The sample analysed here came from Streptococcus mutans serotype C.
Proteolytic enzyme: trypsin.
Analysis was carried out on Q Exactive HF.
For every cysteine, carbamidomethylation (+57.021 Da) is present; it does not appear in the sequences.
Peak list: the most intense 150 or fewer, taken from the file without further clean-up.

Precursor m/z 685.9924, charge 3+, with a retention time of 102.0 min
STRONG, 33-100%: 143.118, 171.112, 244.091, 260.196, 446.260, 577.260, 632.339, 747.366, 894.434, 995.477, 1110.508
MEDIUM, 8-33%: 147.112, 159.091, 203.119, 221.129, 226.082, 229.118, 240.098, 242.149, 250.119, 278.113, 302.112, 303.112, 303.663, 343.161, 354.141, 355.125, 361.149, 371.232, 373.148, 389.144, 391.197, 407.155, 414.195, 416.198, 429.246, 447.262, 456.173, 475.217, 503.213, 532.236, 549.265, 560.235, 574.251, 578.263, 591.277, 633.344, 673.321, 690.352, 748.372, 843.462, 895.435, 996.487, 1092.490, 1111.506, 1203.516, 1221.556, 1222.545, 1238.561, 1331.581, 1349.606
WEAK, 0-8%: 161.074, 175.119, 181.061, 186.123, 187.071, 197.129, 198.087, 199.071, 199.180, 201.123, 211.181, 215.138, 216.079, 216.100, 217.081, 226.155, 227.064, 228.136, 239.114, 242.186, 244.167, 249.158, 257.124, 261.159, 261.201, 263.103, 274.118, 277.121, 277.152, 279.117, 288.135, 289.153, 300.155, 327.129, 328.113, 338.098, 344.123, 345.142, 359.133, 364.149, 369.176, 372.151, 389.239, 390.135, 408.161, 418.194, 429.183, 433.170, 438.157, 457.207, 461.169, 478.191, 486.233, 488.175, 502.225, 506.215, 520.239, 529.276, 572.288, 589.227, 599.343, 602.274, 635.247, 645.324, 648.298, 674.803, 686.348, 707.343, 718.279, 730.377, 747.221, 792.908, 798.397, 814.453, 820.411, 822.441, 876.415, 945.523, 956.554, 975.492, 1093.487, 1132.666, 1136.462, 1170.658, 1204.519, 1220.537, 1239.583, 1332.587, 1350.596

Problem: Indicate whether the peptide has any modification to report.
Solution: Modifications to report: none.

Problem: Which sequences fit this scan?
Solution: AVENYLQQDTFDWGELK, 99%

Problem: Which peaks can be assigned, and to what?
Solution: 143.12 -> a2, 147.11 -> y1, 159.09 -> immonium W, 171.11 -> b2, 187.07 -> internal GE, 199.07 -> internal DT-H2O, 201.12 -> internal VE-CO, 216.10 -> internal EN-CO, 217.08 -> internal DT, 226.08 -> internal EN-H2O, 229.12 -> internal VE, 242.15 -> internal LQ, 242.19 -> y2-H2O, 244.09 -> internal EN, 249.16 -> internal YL-CO, 250.12 -> internal NY-CO, 257.12 -> internal QQ, 260.20 -> y2, 261.20 -> y2 isotope, 263.10 -> internal FD, 274.12 -> internal DW-CO, 277.15 -> internal YL, 278.11 -> internal NY, 279.12 -> internal NY isotope, 300.16 -> b3, 302.11 -> internal DW, 327.13 -> internal QDT-H2O, 343.16 -> internal VEN, 345.14 -> internal QDT, 359.13 -> internal DWG, 364.15 -> internal DTF, 371.23 -> y3-H2O, 372.15 -> internal QQD, 373.15 -> internal WGE, 389.14 -> internal ENY-H2O, 389.24 -> y3, 391.20 -> internal NYL, 407.16 -> internal ENY, 408.16 -> internal ENY isotope, 414.20 -> b4, 446.26 -> y4, 447.26 -> y4 isotope, 486.23 -> internal WGEL, 488.18 -> internal DWGE, 520.24 -> internal ENYL, 549.27 -> a5, 560.24 -> b5-NH3, 577.26 -> b5, 578.26 -> b5 isotope, 632.34 -> y5, 633.34 -> y5 isotope, 673.32 -> b6-NH3, 747.37 -> y6, 748.37 -> y6 isotope, 876.42 -> y7-H2O, 894.43 -> y7, 895.44 -> y7 isotope, 995.48 -> y8, 996.49 -> y8 isotope, 1092.49 -> y9-H2O, 1093.49 -> y9-H2O isotope, 1110.51 -> y9, 1111.51 -> y9 isotope, 1238.56 -> y10, 1349.61 -> y11-NH3

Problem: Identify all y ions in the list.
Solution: y1, y2, y3, y4, y5, y6, y7, y8, y9 and y10.